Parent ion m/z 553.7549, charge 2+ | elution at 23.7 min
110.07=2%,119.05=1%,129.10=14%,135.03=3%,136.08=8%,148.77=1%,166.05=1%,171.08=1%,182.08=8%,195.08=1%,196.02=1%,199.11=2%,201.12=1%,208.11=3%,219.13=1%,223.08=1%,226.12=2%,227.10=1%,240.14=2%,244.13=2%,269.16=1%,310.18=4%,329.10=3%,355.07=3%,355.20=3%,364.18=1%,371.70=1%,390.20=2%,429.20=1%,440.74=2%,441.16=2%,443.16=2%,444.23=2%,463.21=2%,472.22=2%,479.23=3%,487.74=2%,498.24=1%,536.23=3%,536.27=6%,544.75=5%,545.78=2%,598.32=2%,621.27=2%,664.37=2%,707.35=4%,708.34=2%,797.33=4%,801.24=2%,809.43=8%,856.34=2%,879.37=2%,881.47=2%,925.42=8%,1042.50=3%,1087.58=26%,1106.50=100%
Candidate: [Gln->pyro-Glu]-QSEDKPEKY
Confidence: 99%
Mods: cyclisation to pyroglutamate on the N-terminus | Chemical formula: C48H71N11O19 | Calculated monoisotopic mass: 1105.4928 Da | Cleavages seen: 6 of 8 | Source protein: Aquaporin-9 (AQP9, O43315) | Protein positions: 281-289 | Measured neutral mass: 1105.495 Da
Marked peaks: imm(Y) 136.08; a2 171.08; y1 182.08; y2 310.18; y6 2+ 390.20; y8 2+ 498.24; y4 536.27; prec-H2O 2+ 544.75; y5 664.37; b7 797.33; b8 925.42; prec 1106.50

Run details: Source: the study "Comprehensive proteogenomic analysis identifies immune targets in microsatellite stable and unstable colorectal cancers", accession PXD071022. Sample species: Homo sapiens. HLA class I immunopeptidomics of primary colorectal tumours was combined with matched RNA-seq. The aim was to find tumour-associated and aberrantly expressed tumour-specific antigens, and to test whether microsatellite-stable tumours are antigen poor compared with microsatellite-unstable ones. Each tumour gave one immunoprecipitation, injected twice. Sample details: material: primary tumor tissue (colon); clinical group: colorectal adenocarcinoma; extract: HLA class I peptides (W6/32 immunoprecipitation). The analysis was done without digesting the sample with a protease. Measured on Orbitrap Ascend.